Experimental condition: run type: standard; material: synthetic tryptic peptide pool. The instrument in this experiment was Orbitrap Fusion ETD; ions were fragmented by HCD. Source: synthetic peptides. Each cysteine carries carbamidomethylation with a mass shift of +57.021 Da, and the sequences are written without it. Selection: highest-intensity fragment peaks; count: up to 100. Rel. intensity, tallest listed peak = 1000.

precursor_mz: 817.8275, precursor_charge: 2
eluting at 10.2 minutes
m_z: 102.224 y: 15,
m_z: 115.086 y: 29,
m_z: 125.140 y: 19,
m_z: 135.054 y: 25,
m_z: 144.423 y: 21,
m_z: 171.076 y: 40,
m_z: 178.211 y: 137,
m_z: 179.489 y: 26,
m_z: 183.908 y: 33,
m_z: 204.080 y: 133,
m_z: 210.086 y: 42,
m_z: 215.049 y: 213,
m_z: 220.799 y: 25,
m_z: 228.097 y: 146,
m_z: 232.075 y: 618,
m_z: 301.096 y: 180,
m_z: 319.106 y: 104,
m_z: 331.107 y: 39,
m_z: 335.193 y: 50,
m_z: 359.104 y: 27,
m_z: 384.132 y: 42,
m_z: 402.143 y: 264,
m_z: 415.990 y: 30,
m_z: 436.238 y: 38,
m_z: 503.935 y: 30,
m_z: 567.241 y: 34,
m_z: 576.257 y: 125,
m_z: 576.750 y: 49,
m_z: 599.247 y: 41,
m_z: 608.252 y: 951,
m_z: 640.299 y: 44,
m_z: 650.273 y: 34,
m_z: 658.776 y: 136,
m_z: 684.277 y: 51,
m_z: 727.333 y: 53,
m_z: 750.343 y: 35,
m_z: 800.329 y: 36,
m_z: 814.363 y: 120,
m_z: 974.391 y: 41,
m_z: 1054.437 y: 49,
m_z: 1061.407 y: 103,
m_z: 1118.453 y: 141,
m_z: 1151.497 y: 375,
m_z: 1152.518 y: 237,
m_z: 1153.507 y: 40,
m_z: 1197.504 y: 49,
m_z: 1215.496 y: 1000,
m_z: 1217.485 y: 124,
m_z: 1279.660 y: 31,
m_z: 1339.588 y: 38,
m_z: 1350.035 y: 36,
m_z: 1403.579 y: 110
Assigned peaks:
204.080	a2
232.075	b2
301.096	b3-H2O
319.106	b3
335.193	y3
402.143	b4-H2O
436.238	y4
576.257	y12-CH4SO^2+
576.750	y12-CH4SO^2+ isotope
599.247	y12-H2O^2+
608.252	y12^2+
640.299	y6
650.273	y13-NH3^2+
658.776	y13^2+
727.333	y7
814.363	y8
974.391	y9
1054.437	y11-CH4SO
1061.407	y10
1118.453	y11
1151.497	y12-CH4SO
1152.518	y12-CH4SO isotope
1153.507	y12-CH4SO 2nd isotope
1197.504	y12-H2O
1215.496	y12
1339.588	y14-CH4SO
1403.579	y14
Candidates, best first:
1. ACSTPGSCSSGM[Oxidation]TSTK, 99%
Modified residues: oxidation on M12
Formula: C60H103N19O28S3
Monoisotopic mass: 1633.6382 Da
Precursor error: +1.4 ppm
Explained intensity: 80%
Backbone bonds with an ion: 11 of 15
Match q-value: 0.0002
Observed mass: 1633.640 Da